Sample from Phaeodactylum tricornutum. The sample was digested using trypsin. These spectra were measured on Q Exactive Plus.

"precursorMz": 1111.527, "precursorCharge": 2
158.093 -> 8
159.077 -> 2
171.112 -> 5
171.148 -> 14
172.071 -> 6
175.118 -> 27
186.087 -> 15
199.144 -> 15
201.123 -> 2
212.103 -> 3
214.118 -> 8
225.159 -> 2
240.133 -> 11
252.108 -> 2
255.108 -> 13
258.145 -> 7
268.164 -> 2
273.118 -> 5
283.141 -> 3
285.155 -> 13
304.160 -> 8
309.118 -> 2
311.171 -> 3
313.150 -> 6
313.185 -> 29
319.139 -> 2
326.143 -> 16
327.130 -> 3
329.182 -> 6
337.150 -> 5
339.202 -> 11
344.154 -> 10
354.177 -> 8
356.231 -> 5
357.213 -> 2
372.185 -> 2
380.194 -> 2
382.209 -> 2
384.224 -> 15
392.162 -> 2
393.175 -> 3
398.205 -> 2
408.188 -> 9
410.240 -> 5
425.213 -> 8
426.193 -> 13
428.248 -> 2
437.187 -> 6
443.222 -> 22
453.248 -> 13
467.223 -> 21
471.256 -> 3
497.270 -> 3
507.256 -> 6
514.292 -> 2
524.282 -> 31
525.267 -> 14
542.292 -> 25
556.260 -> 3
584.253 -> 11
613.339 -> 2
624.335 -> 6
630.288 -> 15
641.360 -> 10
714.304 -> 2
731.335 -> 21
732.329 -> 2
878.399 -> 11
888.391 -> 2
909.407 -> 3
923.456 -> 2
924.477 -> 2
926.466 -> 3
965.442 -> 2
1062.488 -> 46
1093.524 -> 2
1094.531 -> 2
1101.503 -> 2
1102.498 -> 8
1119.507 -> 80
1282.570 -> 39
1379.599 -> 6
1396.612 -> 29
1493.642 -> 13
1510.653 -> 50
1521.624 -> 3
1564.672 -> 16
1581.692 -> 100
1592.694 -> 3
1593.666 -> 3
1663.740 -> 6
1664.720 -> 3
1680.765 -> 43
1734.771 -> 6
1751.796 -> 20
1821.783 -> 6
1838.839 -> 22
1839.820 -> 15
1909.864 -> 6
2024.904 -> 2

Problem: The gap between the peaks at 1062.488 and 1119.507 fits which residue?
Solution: The residue mass of glycine (G) is 57.021, which matches the gap of 57.019.

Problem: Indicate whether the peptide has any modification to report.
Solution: The answer is no.

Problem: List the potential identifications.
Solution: VVNASAVANNYGPSFTYYER
Assignment confidence: 0.99

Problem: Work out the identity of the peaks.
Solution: {"y1-NH3+": 158.093, "internal AS": 159.077, "internal AV": 171.112, "a2+": 171.148, "y1+": 175.118, "internal NA": 186.087, "b2+": 199.144, "internal VN": 214.118, "internal SAV-H2O": 240.133, "internal NAS-H2O": 255.108, "internal SAV": 258.145, "internal NAS": 273.118, "internal VNA": 285.155, "y2+": 304.160, "b3+": 313.185, "internal ASAV": 329.182, "internal NASA": 344.154, "a4+": 356.231, "internal VNAS": 372.185, "b4+": 384.224, "b5-H2O+": 453.248, "y3+": 467.223, "b5+": 471.256, "b6-H2O+": 524.282, "b6-NH3+": 525.267, "b6+": 542.292, "b7-NH3+": 624.335, "y4+": 630.288, "b7+": 641.360, "y5-NH3+": 714.304, "y5+": 731.335, "y6+": 878.399, "b10-NH3+": 923.456, "y7+": 965.442, "y8+": 1062.488, "y9-H2O+": 1101.503, "y9+": 1119.507, "y10+": 1282.570, "y11+": 1396.612, "y12+": 1510.653, "y13-NH3+": 1564.672, "y13+": 1581.692, "y14-NH3+": 1663.740, "y14+": 1680.765, "y15-NH3+": 1734.771, "y15+": 1751.796, "y16+": 1838.839, "y17+": 1909.864}